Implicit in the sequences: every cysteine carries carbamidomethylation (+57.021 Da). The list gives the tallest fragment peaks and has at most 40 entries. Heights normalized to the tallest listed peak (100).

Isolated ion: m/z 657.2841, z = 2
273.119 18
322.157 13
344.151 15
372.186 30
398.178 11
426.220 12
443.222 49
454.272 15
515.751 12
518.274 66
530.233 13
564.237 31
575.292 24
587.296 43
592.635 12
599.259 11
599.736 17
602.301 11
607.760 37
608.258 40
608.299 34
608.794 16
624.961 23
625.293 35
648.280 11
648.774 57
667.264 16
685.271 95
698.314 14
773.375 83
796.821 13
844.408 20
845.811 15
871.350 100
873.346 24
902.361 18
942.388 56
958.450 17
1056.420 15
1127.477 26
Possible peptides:
  VSANAWS(ph)PVM(ox)R 0.99
Modified residues: phosphorylation on S7 and oxidation on M10 | Elemental formula: C53H85N16O19PS | Mass error: -7.5 ppm | Intensity explained: 75% | Bonds covered: 8 of 10 | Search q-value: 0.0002 | From protein: Rho GTPase-activating protein 45 (ARHGAP45, Q92619) | Location: 563-573 | Neutral mass: 1312.554 Da | Cleavage: one end was not made by the enzyme | Order taken from the database: P8-V9, M10-R11
Peak assignments: 322.157 y2, 518.274 y4, 685.271 y5, 871.350 y6, 942.388 y7, 1056.420 y8, 1127.477 y9, 564.237 y9^2, 607.760 y10^2, 372.186 b4, 443.222 b5, 454.272 y4-64, 587.296 y5-98, 667.264 y5-18, 773.375 y6-98, 844.408 y7-98, 958.450 y8-98, 608.299 prec-98^2, 648.280 prec-18^2, 648.774 prec-17^2, 273.119 internal-SAN, 608.258 y10^2 isotope

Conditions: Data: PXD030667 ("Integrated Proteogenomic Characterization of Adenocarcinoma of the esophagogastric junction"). Species: Homo sapiens. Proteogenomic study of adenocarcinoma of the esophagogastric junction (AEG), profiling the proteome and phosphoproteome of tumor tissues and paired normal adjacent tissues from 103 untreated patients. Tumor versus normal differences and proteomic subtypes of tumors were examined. The enzyme used for digestion was trypsin. Source instrument: autoflex.